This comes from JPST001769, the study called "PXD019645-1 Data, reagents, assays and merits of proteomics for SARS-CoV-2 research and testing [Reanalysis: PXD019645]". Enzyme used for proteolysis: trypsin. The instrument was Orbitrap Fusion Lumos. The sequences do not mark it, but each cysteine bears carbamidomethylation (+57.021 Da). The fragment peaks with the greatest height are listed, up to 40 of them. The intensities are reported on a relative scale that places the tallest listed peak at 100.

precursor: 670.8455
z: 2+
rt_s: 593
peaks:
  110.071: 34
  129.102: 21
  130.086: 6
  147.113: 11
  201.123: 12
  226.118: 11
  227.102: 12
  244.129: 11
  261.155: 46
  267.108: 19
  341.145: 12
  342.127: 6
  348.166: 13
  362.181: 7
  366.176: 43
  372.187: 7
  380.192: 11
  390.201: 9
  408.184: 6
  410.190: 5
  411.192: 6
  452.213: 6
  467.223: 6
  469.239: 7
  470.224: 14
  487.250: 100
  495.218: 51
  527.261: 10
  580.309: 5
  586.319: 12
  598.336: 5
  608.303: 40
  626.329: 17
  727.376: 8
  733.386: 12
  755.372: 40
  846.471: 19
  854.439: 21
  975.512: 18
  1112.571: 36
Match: DIHELFVPENK (prob. 0.99)
Modified residues: none; Error: -0.6 ppm; Intensity explained: 92%; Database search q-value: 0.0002; Observed mass: 1339.676 Da; Order not fixed by the main ion series: D1-I2
Assignments: y4 487.250; b4 495.218; y2 261.155; b3 366.176; b5 608.303; b6 755.372; y9 1112.571; imm. H 110.071; b7 854.439; y1-H2O 129.102; HE internal 267.108; y7 846.471; y8 975.512; y4-NH3 470.224; b3-H2O 348.166; y6 733.386; y5 586.319; PE internal 227.102; PEN internal 341.145; a2 201.123; IHE internal 380.192; y2-NH3 244.129; y1 147.113; HELF internal 527.261; y3 390.201; a6 727.376; y3-H2O 372.187; IHE-H2O internal 362.181; y4-H2O 469.239; a4 467.223; y1-NH3 130.086; a5 580.309